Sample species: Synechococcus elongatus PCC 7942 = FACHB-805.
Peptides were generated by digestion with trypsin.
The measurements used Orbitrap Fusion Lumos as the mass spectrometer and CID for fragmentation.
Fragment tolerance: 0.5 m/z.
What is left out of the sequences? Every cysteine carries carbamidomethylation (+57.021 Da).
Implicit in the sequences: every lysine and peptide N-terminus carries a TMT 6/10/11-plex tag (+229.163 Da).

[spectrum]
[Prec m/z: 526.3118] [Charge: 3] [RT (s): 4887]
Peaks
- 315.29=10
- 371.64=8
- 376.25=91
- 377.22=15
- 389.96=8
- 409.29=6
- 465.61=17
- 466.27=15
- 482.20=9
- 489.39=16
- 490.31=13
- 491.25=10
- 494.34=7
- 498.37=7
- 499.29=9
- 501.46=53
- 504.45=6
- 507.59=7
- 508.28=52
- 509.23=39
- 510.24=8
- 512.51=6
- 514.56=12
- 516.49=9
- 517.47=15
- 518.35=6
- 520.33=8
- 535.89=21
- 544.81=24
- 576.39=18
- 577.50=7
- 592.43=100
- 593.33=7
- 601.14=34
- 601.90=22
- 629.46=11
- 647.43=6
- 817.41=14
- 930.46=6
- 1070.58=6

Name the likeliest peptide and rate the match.
1. TVEEELASLK (very high, 99%)

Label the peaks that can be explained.
592.43 = b9-H2O^2+, 376.25 = y1, 501.46 = b7^2+, 601.14 = b9^2+, 544.81 = b8^2+, 535.89 = b8-H2O^2+, 576.39 = y3, 465.61 = b6^2+, 489.39 = y2, 377.22 = y1 isotope, 817.41 = b5, 629.46 = y4-H2O, 520.33 = precursor-H2O^3+, 577.50 = y3 isotope, 647.43 = y4, 930.46 = b6, 409.29 = b5^2+, 1070.58 = b8-H2O

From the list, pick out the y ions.
y1, y2, y3 and y4.

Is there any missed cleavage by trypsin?
No.